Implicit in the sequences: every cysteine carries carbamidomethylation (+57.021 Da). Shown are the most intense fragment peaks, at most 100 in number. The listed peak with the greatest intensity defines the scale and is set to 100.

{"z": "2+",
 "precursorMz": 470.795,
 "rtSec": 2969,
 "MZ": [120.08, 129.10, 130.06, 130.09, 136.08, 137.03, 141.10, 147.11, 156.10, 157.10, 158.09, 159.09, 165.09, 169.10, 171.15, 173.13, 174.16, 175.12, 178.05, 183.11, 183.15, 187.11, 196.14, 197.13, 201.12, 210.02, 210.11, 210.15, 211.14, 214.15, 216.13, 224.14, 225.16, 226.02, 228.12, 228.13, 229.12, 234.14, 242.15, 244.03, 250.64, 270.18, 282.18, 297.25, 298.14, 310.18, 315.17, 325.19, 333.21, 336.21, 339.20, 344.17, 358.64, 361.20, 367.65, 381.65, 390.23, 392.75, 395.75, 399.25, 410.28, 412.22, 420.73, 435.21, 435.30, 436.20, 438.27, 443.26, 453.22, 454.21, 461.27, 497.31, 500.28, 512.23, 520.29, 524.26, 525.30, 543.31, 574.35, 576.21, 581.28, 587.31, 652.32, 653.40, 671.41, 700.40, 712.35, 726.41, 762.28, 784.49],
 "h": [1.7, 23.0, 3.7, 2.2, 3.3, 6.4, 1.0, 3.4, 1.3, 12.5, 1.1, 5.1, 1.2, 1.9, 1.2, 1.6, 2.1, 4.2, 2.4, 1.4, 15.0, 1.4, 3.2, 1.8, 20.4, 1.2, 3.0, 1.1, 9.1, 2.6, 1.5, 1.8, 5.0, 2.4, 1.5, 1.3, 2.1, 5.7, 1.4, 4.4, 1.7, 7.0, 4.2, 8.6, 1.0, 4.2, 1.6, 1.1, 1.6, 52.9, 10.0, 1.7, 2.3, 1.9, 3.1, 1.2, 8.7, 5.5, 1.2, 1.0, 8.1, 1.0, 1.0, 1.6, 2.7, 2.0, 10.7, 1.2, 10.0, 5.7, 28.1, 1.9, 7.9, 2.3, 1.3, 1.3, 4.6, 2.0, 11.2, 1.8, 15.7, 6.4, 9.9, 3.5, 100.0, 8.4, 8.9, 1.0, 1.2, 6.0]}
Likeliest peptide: GVIPIAGVSK
Estimated confidence: high, 99%
Calculated mass: 939.5753 Da
Bond coverage: 8 of 9
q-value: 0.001
Neutral mass: 939.575 Da
Residues the ladder does not order: G1-V2
Interpreted peaks: {"a2": 129.10, "y1-NH3": 130.09, "y1": 147.11, "b2": 157.10, "VS-H2O internal": 169.10, "IP-CO internal": 183.15, "VS internal": 187.11, "IP internal": 211.14, "y2-H2O": 216.13, "AGV internal": 228.13, "y2": 234.14, "IAG internal": 242.15, "b3": 270.18, "PIA internal": 282.18, "AGVS internal": 315.17, "y3": 333.21, "y7++": 336.21, "PIAG internal": 339.20, "y4": 390.23, "y8++": 392.75, "PIAGV internal": 438.27, "y5-H2O": 443.26, "y5": 461.27, "PIAGVS internal": 525.30, "y6": 574.35, "y7-H2O": 653.40, "y7": 671.41, "y8": 784.49}

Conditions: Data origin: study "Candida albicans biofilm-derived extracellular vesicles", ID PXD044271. The sample was sourced from Candida albicans. Sample conditions: strain: SC5314; material: biofilm-derived extracellular vesicles; medium: RPMI 1640 with HEPES; time: 48 h biofilm growth. enzyme=trypsin. Which instrument? Q Exactive HF.